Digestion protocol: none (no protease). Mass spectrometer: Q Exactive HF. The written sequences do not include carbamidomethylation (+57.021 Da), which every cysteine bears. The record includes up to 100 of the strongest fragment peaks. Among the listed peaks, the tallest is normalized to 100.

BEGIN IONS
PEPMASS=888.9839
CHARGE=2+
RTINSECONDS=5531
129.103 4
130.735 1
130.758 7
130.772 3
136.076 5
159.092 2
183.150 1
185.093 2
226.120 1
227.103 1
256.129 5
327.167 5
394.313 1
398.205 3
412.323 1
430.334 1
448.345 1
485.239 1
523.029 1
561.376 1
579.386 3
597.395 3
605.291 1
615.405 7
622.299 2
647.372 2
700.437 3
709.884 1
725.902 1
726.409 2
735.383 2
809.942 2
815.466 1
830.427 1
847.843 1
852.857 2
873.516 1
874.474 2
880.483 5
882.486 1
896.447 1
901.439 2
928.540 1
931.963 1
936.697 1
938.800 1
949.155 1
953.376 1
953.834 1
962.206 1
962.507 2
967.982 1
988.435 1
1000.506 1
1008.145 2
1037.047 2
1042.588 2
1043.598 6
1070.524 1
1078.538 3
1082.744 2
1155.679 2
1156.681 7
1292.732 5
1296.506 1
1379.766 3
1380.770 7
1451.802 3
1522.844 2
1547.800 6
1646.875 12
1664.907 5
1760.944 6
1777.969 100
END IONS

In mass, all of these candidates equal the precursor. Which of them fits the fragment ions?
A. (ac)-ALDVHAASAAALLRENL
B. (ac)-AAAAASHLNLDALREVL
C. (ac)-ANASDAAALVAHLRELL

(B)
Matched b and y ions by option: 0 for A, 16 for B and 0 for C.

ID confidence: almost certain, 99%
Fragment ions: 700.437 = y6; 815.466 = y7 +D; 928.540 = y8 +L; 1042.588 = y9 +N; 1155.679 = y10 +L; 1292.732 = y11 +H; 1379.766 = y12 +S; 725.902 = y13^2 +A; 185.093 = b2 +(ac)-AA; 256.129 = b3 +A; 327.167 = b4 +A; 398.205 = b5 +A; 485.239 = b6 +S; 622.299 = b7 +H; 735.383 = b8 +L; 962.507 = b10 +NL; 1646.875 = y16-NH3; 880.483 = parent-NH3^2